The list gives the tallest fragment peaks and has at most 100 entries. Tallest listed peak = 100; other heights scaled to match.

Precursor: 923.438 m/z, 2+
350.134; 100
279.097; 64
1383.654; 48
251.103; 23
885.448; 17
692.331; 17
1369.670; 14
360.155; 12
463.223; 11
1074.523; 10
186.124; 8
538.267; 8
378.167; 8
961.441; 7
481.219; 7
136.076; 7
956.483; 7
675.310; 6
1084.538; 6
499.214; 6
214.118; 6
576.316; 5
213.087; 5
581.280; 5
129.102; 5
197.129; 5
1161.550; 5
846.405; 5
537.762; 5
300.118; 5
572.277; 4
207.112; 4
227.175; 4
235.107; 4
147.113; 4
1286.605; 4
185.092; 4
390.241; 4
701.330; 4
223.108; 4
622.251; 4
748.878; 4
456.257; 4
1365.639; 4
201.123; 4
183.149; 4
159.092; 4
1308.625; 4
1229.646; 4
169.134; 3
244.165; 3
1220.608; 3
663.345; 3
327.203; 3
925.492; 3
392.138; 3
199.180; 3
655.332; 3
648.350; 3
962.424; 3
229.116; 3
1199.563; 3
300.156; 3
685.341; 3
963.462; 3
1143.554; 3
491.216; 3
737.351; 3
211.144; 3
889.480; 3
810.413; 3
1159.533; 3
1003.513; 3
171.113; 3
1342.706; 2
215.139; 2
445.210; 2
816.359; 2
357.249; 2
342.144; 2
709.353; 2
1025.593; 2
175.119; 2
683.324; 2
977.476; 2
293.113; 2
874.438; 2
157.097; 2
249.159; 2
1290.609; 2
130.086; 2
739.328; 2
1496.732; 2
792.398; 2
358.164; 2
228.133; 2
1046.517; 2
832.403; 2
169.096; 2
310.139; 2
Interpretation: DYALPSDGAAPLHDISFG
Certainty: near certain
Other candidates: none found
Elemental formula: C83H120N20O28 | Calculated monoisotopic mass: 1844.8581 Da | Bond coverage: 12 of 17 | Observed mass: 1844.861 Da | Termini: one end was not made by the enzyme | Stretches of unproven order: D1-Y2, G8-A9, P11-L12, D14-I15, F17-G18
Interpreted peaks:
imm(Y)	136.076
internal-PS-CO	157.097
internal-AP	169.096
internal-LP-CO	183.149
internal-PS	185.092
internal-IS	201.123
internal-YA-CO	207.112
internal-LP	211.144
y2	223.108
internal-DI	229.116
internal-YA	235.107
a2	251.103
b2	279.097
internal-PSD	300.118
y3	310.139
b3	350.134
b4-H2O	445.210
b4	463.223
internal-PSDGAA	499.214
internal-PLHDI	576.316
internal-PLHDIS	663.345
y6	675.310
y14-H2O^2	683.324
y14^2	692.331
y15^2	748.878
y8	885.448
y9	956.483
y11	1084.538
y12	1199.563
y13	1286.605
b13-H2O	1290.609
b13	1308.625
y14-H2O	1365.639
y14	1383.654
y15	1496.732

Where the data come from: Organism of origin: Psylliodes chrysocephalus. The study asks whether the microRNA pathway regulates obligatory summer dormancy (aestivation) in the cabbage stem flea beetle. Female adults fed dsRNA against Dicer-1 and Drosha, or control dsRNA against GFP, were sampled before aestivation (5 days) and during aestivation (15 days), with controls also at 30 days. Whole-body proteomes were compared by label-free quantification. Conditions of this sample: material: whole body, adult females (pool of 4). For digestion, trypsin was used. Spectra from Q Exactive, fragmentation method HCD.